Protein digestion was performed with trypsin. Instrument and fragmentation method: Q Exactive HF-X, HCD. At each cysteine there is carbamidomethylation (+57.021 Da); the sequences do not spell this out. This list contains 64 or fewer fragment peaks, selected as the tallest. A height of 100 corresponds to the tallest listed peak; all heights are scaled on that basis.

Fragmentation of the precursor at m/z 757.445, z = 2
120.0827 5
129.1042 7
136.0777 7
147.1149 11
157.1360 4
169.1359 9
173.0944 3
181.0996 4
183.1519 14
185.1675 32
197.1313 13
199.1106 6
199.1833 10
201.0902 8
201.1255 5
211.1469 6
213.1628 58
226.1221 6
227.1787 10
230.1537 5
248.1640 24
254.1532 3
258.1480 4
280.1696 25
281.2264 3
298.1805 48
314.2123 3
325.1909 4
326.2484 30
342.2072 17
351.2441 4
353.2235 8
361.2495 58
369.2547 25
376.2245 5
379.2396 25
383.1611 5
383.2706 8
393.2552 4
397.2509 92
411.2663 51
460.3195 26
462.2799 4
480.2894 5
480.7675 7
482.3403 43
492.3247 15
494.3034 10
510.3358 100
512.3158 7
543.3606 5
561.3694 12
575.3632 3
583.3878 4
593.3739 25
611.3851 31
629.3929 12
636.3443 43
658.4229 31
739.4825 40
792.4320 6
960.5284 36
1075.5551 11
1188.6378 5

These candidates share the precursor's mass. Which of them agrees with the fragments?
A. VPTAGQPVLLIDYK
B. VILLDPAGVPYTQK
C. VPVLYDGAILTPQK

Option B.

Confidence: very high
Annotation: 129.1042 is y1-H2O, 136.0777 is imm. Y, 147.1149 is y1, 185.1675 is a2, 213.1628 is b2, 226.1221 is internal PAG, 254.1532 is internal GVP, 258.1480 is y2-NH3, 325.1909 is internal PAGV, 326.2484 is b3, 342.2072 is internal LLD, 376.2245 is y3, 480.7675 is y9^2, 636.3443 is y5, 792.4320 is y7, 960.5284 is y9, 1075.5551 is y10, 1188.6378 is y11